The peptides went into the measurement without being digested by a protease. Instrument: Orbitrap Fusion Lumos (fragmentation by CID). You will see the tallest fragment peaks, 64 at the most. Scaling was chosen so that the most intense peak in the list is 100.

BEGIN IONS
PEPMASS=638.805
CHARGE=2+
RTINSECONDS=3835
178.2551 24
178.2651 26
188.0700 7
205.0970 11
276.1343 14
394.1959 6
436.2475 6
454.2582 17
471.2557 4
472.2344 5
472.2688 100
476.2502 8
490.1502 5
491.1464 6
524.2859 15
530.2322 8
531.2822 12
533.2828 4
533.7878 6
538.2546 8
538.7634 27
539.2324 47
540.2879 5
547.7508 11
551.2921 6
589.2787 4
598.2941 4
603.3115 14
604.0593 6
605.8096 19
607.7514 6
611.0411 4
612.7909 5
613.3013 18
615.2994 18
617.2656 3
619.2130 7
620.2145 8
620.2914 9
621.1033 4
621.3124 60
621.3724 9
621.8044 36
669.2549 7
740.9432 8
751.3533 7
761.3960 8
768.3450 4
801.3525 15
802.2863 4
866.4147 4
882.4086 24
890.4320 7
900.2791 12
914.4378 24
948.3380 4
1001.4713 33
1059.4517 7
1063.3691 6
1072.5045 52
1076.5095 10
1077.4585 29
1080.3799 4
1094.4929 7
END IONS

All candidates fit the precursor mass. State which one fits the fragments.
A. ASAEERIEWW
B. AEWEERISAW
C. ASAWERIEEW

Answer: B (AEWEERISAW).

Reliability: 98%
Assigned peaks: 205.0970 (y1) | 276.1343 (y2) | 476.2502 (y4) | 761.3960 (y6) | 890.4320 (y7) | 1076.5095 (y8) | 538.7634 (y8(2+)) | 801.3525 (b6) | 914.4378 (b7) | 1001.4713 (b8) | 1072.5045 (b9)